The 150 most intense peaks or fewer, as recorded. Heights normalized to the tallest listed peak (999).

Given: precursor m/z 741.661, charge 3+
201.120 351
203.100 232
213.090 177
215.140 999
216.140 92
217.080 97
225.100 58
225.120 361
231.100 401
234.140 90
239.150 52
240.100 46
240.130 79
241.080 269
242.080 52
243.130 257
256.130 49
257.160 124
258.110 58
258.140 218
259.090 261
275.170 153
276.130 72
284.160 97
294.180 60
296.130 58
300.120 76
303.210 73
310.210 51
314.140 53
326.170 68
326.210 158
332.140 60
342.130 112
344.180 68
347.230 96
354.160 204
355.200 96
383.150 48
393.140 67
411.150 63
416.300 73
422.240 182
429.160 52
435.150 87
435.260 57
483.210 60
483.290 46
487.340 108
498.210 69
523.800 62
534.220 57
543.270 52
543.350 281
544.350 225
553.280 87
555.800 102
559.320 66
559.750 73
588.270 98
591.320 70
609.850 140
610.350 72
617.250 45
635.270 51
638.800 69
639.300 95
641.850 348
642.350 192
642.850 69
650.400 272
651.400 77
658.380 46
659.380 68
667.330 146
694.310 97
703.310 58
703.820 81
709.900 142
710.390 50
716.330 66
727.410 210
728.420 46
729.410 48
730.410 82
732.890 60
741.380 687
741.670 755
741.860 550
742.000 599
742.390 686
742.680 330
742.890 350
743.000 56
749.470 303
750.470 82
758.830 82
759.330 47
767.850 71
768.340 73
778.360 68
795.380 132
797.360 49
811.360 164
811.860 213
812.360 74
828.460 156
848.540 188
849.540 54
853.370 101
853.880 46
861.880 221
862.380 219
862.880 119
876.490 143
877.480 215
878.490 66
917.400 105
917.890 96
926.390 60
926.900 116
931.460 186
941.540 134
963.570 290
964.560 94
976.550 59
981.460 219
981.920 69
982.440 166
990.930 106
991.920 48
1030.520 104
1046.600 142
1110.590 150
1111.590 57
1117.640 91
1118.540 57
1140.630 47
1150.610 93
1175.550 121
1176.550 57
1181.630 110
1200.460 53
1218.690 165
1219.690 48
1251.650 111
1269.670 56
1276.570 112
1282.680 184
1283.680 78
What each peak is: y2 +QK 275.170 | y3 +F 422.240 | y4 +M 553.280 | y5 +N 667.330 | y6 +Q 795.380 | y7 +W 981.460 | y8 +H 1118.540 | y9 +G 1175.550 | y9 2+ 588.270 | y10 +T 1276.570 | y10 2+ 638.800 | y11 2+ +E 703.310 | y12 2+ +E 767.850 | y13 2+ +S 811.360 | y14 2+ +T 861.880 | y15 2+ +E 926.390 | y16 2+ +E 990.930 | b2 +EL 243.130 | y2-H2O 257.160 | y2-NH3 258.140 | y6-NH3 778.360 | y11-H2O 2+ 694.310 | y12-H2O 2+ 758.830 | y14-NH3 2+ 853.370 | y15-H2O 2+ 917.400 | y15-NH3 2+ 917.890 | y16-H2O 2+ 981.920 | b2-H2O 225.120 | b3-H2O 354.160 | b4-H2O 483.210 | a2 215.140 | a3 344.180 | y10 2+ isotope 639.300 | y12-H2O 2+ isotope 759.330 | y13 2+ isotope 811.860 | y13 2+ 2nd isotope 812.360 | y14 2+ isotope 862.380 | y14 2+ 2nd isotope 862.880 | y15 2+ isotope 926.900 | y9 isotope 1176.550
Rank 1: ELEETSEETGHWQNMFQK
Certainty: high, 99%
Also possible: none
Chemical formula: C95H139N25O35S; Calculated monoisotopic mass: 2221.9586 Da; Share of listed intensity explained: 28%; Backbone bonds with an ion: 15 of 17; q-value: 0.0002; Residues the ladder does not order: E1-L2, Q17-K18

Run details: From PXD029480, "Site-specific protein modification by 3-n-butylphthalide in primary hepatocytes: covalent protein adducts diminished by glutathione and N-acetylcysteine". The sample was obtained from Rattus norvegicus. Protein cleavage by trypsin. Acquisition instrument: Q Exactive HF-X.